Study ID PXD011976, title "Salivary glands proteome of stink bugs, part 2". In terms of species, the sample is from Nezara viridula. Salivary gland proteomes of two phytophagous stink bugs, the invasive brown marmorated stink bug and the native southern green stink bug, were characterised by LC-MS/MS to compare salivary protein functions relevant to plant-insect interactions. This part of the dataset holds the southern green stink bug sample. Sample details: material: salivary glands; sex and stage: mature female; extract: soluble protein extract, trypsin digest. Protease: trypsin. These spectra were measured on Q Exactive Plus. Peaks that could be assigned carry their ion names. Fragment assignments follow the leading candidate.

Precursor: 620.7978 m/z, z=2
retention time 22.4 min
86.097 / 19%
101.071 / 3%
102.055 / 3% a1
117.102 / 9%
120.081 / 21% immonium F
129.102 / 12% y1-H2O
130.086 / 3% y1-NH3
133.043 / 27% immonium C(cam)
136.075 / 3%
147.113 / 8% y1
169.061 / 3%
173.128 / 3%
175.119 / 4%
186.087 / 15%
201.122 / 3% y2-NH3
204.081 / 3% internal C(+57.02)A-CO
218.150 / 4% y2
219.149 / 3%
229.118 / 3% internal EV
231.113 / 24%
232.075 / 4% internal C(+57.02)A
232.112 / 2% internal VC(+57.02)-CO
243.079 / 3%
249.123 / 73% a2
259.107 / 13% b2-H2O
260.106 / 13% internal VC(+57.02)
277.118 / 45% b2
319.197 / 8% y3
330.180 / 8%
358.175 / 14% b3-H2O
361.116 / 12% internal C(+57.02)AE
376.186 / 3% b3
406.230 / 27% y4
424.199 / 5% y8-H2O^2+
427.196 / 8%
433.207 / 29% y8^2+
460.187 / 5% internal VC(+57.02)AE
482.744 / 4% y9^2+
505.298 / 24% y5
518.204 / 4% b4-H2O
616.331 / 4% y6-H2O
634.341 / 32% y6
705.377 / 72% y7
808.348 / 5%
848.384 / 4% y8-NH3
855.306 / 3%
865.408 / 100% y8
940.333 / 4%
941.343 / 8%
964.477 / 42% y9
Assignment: EFVC(+57.02)AEVSTAK - 0.99
Mods: carbamidomethylation on C4
Elemental formula: C53H85N13O19S
Precursor mass error: +0.4 ppm
Bonds covered: 9 of 10
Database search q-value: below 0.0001
Source protein: Polypeptide N-acetylgalactosaminyltransferase (NEZAVI_LOCUS9235, A0A9P0MP76)
Residues: 504-514
Organism: Nezara viridula
Measured neutral mass: 1239.581 Da